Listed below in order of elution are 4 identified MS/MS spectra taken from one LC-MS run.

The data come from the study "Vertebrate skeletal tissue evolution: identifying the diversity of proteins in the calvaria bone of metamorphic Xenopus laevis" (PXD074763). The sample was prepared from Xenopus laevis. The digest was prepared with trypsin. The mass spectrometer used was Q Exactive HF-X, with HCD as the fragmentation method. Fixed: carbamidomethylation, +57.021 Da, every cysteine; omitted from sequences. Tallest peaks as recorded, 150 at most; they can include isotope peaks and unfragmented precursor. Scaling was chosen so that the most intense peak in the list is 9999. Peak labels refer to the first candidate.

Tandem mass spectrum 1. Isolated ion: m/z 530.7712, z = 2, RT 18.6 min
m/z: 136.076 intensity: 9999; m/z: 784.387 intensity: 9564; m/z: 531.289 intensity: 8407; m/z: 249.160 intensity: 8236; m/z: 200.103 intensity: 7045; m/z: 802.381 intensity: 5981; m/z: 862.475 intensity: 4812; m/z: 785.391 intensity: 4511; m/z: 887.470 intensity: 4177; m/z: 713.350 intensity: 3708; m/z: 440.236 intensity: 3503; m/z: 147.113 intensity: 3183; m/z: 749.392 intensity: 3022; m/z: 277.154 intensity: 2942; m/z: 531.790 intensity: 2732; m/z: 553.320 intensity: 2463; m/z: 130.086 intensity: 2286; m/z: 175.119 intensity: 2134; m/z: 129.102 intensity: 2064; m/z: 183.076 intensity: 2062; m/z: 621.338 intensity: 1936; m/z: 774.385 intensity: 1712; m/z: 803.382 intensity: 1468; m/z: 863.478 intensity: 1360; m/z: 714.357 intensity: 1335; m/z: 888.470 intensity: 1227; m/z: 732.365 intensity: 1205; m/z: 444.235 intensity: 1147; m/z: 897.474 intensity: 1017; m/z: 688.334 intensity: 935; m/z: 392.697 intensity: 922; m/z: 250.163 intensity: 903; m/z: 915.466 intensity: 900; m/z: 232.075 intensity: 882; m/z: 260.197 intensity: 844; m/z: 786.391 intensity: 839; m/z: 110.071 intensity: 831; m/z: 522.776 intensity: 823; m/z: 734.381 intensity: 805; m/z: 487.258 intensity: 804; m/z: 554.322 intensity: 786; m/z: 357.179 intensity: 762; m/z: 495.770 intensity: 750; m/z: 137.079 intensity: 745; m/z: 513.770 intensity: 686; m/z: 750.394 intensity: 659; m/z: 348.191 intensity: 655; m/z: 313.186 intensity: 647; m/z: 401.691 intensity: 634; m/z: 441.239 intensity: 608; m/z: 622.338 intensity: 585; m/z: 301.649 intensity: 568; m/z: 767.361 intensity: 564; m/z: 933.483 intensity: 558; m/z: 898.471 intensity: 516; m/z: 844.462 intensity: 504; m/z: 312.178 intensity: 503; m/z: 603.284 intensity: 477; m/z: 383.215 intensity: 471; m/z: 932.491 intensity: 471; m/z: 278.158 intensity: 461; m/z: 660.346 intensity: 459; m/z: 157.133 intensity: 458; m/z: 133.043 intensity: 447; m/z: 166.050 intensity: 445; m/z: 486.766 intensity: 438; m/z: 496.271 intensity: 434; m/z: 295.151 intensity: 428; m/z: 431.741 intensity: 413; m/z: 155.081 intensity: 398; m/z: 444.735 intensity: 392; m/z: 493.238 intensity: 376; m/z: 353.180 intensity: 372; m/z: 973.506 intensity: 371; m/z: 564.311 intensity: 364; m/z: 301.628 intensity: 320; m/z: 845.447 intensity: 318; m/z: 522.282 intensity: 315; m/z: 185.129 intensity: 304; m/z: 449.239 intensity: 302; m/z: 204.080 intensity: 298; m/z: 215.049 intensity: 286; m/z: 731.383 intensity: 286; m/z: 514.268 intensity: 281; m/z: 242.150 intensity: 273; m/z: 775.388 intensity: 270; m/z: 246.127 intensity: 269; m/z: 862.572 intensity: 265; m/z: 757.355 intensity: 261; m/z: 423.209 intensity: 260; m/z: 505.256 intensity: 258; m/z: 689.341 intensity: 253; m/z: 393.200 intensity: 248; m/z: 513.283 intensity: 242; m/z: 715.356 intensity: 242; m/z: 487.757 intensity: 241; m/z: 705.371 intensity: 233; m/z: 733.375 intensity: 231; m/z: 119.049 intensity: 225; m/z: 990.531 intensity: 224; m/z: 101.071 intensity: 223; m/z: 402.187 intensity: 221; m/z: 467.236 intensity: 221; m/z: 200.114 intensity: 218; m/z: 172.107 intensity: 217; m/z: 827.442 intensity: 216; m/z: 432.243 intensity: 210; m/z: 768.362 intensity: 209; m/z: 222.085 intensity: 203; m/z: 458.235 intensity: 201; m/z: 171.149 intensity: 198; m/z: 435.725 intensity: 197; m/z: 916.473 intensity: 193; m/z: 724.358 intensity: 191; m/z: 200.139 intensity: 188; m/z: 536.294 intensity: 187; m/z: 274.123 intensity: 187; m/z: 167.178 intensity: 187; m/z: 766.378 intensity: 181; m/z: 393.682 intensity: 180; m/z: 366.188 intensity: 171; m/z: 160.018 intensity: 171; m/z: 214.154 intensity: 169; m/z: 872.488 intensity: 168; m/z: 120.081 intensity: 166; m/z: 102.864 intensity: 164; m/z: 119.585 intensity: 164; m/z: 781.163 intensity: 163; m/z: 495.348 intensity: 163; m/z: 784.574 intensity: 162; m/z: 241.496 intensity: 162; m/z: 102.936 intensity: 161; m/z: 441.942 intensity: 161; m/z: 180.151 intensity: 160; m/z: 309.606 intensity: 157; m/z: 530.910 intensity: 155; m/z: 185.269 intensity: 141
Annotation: 175.119 y1+ +R | 312.178 y2+ +H | 383.215 y3+ +A | 440.236 y4+ +G | 553.320 y5+ +L | 713.350 y6+ +C | 357.179 y6++ | 784.387 y7+ +A | 392.697 y7++ | 897.474 y8+ +L | 449.239 y8++ | 277.154 b2+ +YL | 348.191 b3+ +A | 295.151 y2-NH3+ | 366.188 y3-NH3+ | 423.209 y4-NH3+ | 536.294 y5-NH3+ | 767.361 y7-NH3+ | 249.160 a2+ | 157.133 LA-CO internal | 185.129 LA internal | 204.080 AC-CO internal | 232.075 AC internal | 242.150 LGA internal | 246.127 CL-CO internal | 274.123 CL internal | 110.071 immonium H | 133.043 immonium C(cam) | 136.076 immonium Y | 137.079 immonium Y isotope | 250.163 a2+ isotope | 278.158 b2+ isotope | 393.200 y7++ isotope | 441.239 y4+ isotope | 554.322 y5+ isotope | 714.357 y6+ isotope | 715.356 y6+ 2nd isotope | 768.362 y7-NH3+ isotope | 785.391 y7+ isotope | 786.391 y7+ 2nd isotope | 898.471 y8+ isotope
Best candidate: YLACLGAHR, probability 99%

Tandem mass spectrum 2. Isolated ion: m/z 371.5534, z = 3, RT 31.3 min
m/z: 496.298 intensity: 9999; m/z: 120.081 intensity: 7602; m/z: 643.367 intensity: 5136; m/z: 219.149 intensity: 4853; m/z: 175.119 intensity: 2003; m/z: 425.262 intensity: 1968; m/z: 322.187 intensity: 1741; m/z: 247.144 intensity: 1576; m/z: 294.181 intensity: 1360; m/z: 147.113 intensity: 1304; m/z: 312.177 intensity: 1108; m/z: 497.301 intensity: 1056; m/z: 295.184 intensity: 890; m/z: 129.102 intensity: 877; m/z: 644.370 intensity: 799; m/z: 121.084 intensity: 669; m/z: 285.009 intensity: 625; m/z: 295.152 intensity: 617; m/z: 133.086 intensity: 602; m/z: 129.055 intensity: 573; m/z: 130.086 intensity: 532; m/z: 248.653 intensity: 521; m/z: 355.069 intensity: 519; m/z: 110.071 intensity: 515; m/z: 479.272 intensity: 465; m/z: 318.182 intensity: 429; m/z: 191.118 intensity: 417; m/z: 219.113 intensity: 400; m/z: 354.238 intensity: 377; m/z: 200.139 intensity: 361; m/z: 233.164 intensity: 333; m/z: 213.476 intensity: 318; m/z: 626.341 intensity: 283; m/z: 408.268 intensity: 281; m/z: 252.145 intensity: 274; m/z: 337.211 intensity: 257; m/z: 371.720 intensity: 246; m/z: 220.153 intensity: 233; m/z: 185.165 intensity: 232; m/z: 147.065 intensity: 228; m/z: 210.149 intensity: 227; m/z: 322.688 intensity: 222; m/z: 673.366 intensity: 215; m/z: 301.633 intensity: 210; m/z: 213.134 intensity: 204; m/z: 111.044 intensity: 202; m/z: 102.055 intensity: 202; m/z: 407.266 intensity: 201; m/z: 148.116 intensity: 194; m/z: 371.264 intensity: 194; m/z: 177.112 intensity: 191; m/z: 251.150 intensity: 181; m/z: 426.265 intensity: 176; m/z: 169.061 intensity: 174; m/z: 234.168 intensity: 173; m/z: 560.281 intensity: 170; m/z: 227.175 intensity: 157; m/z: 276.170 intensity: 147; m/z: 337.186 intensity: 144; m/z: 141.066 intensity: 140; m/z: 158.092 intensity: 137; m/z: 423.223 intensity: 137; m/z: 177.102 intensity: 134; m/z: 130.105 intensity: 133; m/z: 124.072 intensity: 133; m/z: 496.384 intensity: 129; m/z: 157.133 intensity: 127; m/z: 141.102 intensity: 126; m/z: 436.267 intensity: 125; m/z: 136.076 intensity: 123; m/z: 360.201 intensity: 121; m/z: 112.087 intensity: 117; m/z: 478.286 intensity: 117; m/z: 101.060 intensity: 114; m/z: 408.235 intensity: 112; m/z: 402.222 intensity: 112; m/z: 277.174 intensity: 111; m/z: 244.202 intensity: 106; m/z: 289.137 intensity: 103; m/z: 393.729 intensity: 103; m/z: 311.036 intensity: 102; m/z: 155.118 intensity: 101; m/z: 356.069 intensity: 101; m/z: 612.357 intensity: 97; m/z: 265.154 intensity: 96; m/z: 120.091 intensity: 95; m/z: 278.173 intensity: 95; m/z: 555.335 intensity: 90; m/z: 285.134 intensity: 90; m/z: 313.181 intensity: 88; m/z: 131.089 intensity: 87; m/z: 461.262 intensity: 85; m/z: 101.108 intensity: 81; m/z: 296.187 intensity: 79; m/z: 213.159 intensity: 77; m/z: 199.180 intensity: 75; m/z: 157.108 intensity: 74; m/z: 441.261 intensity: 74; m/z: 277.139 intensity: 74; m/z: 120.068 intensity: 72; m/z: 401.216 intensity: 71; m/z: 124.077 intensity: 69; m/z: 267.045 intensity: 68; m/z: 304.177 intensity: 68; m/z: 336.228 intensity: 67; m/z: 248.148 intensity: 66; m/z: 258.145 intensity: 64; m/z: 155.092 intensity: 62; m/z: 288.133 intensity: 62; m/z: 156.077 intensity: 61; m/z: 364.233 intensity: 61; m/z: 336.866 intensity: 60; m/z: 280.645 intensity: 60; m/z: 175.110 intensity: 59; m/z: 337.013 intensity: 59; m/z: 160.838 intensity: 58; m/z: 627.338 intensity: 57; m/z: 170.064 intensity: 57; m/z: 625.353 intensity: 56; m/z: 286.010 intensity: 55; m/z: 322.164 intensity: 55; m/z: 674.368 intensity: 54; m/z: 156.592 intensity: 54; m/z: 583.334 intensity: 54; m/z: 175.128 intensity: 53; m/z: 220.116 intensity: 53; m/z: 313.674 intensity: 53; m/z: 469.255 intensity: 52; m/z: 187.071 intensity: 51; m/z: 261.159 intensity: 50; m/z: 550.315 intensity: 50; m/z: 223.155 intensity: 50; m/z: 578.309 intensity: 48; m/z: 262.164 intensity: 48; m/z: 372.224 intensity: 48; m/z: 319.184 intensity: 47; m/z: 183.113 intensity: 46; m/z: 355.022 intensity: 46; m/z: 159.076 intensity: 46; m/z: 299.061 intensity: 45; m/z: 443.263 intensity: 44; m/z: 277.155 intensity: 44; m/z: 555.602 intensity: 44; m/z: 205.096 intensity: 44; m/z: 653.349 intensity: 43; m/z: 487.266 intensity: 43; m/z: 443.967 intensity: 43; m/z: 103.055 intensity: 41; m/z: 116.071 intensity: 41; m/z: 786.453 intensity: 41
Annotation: 147.113 y1+ +K | 423.223 y3+ +FE | 560.281 y4+ +H | 280.645 y4++ | 673.366 y5+ +L | 337.186 y5++ | 786.453 y6+ +I | 393.729 y6++ | 443.263 y7++ +V | 129.102 y1-H2O+ | 130.086 y1-NH3+ | 258.145 y2-H2O+ | 200.139 a2+ | 364.233 ILH internal | 101.108 immonium K | 102.055 immonium E | 110.071 immonium H | 120.081 immonium F | 121.084 immonium F isotope | 130.105 y1-H2O+ isotope | 131.089 y1-NH3+ isotope | 148.116 y1+ isotope | 674.368 y5+ isotope
Best candidate: NIVILHFEK, probability 90% / NIVILHEFK, probability 5%
These differ by one swap of neighbours.

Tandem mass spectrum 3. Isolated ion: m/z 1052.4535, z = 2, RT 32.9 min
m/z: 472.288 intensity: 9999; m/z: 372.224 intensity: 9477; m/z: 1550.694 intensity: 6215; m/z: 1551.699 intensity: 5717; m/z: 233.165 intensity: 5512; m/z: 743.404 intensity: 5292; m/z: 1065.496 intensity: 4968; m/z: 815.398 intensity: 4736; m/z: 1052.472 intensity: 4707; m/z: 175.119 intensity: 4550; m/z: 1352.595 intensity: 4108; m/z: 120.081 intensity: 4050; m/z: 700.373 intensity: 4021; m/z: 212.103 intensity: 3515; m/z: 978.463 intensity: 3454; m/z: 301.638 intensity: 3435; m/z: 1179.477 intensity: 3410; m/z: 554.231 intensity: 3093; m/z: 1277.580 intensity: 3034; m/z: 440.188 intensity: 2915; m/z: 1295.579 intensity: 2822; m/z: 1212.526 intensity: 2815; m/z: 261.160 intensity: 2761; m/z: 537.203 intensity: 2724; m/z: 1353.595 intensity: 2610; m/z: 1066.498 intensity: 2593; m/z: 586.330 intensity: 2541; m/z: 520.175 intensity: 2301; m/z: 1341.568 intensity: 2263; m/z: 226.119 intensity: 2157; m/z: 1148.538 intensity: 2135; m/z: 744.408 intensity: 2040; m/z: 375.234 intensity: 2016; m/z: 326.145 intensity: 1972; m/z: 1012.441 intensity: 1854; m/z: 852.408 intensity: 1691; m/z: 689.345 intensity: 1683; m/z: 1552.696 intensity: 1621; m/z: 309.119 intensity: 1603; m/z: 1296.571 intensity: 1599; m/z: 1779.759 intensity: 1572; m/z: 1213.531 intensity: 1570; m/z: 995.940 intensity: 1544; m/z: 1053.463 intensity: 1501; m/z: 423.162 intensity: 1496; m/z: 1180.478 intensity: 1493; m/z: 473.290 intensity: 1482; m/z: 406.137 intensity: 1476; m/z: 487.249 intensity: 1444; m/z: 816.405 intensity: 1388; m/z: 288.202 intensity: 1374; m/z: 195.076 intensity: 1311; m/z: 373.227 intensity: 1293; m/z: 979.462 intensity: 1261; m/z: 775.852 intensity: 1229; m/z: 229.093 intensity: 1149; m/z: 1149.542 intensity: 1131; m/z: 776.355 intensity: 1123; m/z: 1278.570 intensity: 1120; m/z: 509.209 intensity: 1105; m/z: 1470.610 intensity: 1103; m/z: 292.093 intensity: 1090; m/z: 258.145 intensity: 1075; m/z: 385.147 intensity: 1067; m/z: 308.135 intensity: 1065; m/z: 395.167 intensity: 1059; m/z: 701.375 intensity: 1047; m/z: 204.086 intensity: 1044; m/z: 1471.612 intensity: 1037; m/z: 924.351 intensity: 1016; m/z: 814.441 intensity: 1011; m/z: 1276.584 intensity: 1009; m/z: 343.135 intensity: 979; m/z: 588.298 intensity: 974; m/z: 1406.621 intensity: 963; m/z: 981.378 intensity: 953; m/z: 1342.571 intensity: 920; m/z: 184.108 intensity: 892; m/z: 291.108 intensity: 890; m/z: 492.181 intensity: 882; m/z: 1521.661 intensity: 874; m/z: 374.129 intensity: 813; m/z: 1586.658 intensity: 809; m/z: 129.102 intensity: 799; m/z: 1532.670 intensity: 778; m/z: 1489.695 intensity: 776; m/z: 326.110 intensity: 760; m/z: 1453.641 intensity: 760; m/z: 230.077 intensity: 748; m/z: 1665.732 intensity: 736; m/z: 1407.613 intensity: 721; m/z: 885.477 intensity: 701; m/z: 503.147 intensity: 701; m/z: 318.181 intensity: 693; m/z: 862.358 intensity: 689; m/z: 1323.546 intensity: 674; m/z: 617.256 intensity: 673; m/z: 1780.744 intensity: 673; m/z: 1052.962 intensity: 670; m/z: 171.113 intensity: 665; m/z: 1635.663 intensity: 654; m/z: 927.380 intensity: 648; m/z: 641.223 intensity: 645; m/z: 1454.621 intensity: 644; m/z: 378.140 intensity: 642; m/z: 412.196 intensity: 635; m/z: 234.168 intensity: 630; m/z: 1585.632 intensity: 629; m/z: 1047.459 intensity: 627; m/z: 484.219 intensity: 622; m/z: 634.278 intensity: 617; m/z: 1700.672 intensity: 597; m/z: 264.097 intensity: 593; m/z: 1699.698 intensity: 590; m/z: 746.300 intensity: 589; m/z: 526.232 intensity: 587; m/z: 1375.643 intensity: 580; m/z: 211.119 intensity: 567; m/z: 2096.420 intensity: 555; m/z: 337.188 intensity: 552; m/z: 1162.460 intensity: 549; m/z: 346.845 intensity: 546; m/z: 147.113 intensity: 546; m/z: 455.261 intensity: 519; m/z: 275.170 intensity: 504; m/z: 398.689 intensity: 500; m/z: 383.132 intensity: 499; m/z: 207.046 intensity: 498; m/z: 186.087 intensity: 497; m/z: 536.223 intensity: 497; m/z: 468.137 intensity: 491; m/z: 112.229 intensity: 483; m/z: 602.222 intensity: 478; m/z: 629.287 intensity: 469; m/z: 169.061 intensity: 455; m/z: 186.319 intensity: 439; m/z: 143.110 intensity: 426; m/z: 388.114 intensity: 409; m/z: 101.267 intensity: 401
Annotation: 175.119 y1+ +R | 288.202 y2+ +I | 375.234 y3+ +S | 472.288 y4+ +P | 586.330 y5+ +N | 700.373 y6+ +N | 815.398 y7+ +D | 978.463 y8+ +Y | 1065.496 y9+ +S | 1212.526 y10+ +M(ox) | 1341.568 y11+ +E | 1470.610 y12+ +E | 1585.632 y13+ +D | 1699.698 y14+ +N | 261.160 b2+ +FL | 318.181 b3+ +G | 634.278 b6+ +SND | 455.261 y4-NH3+ | 1148.538 y10-CH4SO+ | 1277.580 y11-CH4SO+ | 1323.546 y11-H2O+ | 1406.621 y12-CH4SO+ | 617.256 b6-NH3+ | 746.300 b7-NH3+ | 233.165 a2+ | 258.145 LGS internal | 374.129 GSND internal | 120.081 immonium F | 234.168 a2+ isotope | 473.290 y4+ isotope | 701.375 y6+ isotope | 816.405 y7+ isotope | 979.462 y8+ isotope | 1066.498 y9+ isotope | 1149.542 y10-CH4SO+ isotope | 1213.531 y10+ isotope | 1342.571 y11+ isotope | 1407.613 y12-CH4SO+ isotope | 1471.612 y12+ isotope
Best candidate: FLGSNDEEM(ox)SYDNNPSIR, probability 99%
Likely co-fragmented peptide: NPNNNPTGPWCYTTDPQK, 2+, precursor 1052.46. Ions: 147.113 y1+ | 212.103 b2+ | 275.170 y2+ | 326.145 b3+ | 372.224 y3+ | 440.188 b4+ | 487.249 y4+ | 554.231 b5+ | 588.298 y5+ | 689.345 y6+ | 852.408 y7+ | 1012.441 y8+ | 1352.595 y11+ | 1453.641 y12+ | 1550.694 y13+

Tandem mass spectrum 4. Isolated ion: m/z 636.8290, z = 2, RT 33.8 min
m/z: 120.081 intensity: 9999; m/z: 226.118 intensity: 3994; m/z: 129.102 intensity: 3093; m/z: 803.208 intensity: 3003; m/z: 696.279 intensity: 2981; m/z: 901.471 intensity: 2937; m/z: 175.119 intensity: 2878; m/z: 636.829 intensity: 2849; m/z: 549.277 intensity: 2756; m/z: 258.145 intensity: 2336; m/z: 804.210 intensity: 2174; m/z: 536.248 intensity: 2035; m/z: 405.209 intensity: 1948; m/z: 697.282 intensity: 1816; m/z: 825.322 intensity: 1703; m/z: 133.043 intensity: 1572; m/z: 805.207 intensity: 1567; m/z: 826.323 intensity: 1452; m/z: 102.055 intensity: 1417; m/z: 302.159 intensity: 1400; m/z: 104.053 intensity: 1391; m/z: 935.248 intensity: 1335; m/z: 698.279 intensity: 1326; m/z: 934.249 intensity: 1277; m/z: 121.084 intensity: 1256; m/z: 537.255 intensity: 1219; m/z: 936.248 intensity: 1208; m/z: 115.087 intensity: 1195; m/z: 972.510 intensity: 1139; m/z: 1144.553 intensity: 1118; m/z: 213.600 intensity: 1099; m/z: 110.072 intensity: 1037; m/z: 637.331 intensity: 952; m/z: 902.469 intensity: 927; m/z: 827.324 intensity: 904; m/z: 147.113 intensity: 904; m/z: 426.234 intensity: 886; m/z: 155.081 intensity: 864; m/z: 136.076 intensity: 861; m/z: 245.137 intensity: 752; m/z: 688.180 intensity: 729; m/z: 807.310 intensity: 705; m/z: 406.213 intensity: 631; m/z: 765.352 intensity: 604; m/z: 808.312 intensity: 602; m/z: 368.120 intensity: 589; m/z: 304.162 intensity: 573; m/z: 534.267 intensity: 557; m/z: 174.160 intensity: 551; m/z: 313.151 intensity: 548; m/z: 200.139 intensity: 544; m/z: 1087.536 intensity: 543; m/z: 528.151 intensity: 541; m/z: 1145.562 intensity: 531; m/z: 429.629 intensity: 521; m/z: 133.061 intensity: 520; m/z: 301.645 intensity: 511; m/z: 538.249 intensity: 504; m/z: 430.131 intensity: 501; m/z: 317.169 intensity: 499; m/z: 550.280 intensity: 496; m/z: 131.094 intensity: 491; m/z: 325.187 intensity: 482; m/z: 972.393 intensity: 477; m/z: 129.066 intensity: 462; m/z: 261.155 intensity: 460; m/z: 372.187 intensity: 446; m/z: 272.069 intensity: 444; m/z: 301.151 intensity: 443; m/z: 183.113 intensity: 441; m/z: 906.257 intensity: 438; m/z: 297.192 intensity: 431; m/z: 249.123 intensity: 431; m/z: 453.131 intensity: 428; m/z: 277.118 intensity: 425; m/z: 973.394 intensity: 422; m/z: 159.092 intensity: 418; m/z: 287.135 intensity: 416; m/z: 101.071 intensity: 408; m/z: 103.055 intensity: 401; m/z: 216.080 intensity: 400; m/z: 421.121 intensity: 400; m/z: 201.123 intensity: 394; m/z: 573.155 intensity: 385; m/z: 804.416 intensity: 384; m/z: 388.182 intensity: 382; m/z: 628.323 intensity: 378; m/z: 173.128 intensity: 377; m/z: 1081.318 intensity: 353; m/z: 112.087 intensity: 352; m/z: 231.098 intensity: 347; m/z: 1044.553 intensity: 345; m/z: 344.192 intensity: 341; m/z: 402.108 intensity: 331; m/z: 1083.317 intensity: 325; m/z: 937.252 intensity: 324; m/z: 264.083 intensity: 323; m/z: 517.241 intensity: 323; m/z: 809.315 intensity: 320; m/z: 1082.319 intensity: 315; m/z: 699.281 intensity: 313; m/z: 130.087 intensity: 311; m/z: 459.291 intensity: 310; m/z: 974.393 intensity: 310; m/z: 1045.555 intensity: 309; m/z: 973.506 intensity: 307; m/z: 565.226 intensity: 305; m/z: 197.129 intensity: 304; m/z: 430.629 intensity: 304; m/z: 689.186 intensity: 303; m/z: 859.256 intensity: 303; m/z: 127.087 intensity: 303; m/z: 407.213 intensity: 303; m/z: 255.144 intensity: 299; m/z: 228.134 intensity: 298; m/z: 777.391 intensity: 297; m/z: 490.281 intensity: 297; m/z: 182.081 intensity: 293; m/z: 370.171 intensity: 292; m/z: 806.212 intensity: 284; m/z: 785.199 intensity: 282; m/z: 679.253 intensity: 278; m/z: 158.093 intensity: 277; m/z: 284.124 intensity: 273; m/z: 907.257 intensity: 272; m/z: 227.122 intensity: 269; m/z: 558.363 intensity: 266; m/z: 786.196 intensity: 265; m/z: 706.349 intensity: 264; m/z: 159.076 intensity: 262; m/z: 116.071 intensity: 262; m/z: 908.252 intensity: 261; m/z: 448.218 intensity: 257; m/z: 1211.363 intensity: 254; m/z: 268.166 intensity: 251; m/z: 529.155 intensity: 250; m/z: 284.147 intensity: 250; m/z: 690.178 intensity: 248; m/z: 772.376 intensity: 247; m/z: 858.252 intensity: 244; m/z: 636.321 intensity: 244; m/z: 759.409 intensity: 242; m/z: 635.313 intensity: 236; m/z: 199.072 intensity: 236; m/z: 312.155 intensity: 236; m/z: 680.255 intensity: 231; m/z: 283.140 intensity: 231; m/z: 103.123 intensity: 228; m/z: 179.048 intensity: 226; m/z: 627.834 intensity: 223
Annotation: 175.119 y1+ +R | 490.281 y4+ +AML | 804.416 y6+ +WQ | 901.471 y7+ +P | 972.510 y8+ +A | 1087.536 y9+ +D | 1144.553 y10+ +G | 301.151 b3+ +KGD | 372.187 b4+ +A | 158.093 y1-NH3+ | 283.140 b3-H2O+ | 284.124 b3-NH3+ | 226.118 b5-H2O++ | 344.192 a4+ | 636.829 prec++ | 101.071 immonium Q | 104.053 immonium M | 112.087 immonium R-NH3 | 159.092 immonium W | 637.331 prec++ isotope | 902.469 y7+ isotope | 973.506 y8+ isotope | 1145.562 y10+ isotope
Best candidate: KGDAPWQAMLR, probability 99%
Likely co-fragmented peptide: DCCHDDMFECMTER, 3+, precursor 635.88. Ions: 304.162 y2+ | 405.209 y3+ | 536.248 y4+ | 573.155 b4+ | 688.180 b5+ | 696.279 y5+ | 803.208 b6+ | 825.322 y6+ | 934.249 b7+ | 972.393 y7+ | 1081.318 b8+